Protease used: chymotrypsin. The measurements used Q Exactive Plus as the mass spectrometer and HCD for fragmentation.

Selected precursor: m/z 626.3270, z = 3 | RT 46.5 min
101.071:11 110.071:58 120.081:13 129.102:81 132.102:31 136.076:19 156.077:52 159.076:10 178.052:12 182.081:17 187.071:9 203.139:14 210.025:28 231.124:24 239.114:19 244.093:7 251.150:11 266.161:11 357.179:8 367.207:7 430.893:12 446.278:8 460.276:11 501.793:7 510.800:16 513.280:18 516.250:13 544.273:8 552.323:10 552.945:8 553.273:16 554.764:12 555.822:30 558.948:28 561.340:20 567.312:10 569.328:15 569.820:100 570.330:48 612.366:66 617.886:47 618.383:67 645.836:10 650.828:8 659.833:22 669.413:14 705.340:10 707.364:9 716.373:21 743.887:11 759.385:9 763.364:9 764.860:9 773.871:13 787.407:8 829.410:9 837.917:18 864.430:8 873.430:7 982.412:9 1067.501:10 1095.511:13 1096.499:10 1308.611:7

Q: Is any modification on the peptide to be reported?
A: No, there is none to report.

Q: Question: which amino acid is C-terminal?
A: Leucine or isoleucine, symbol L/I.

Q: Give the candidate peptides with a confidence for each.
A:
1. KHTPASHPDHPLLQDAL (99%)

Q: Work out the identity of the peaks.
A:
| m/z | ion |
|---|---|
| 101.071 | Imm-Q |
| 110.071 | Imm-H |
| 132.102 | y1 |
| 203.139 | y2 |
| 266.161 | b2 |
| 367.207 | b3 |
| 554.764 | b10^2+ |
| 650.828 | b12-H2O^2+ |
| 659.833 | b12^2+ |
| 707.364 | y13^2+ |
| 716.373 | b13^2+ |
| 759.385 | b7 |
| 829.410 | b15-NH3^2+ |
| 837.917 | b15^2+ |
| 864.430 | b16-H2O^2+ |
| 873.430 | b16^2+ |

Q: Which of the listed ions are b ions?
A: b2, b3, b7, b10, b12, b13, b15 and b16.

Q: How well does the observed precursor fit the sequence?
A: The error is 0.0 ppm relative to the theoretical m/z of 626.3270.

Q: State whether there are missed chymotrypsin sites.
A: The chain stayed uncut after L12 and L13, which makes 2.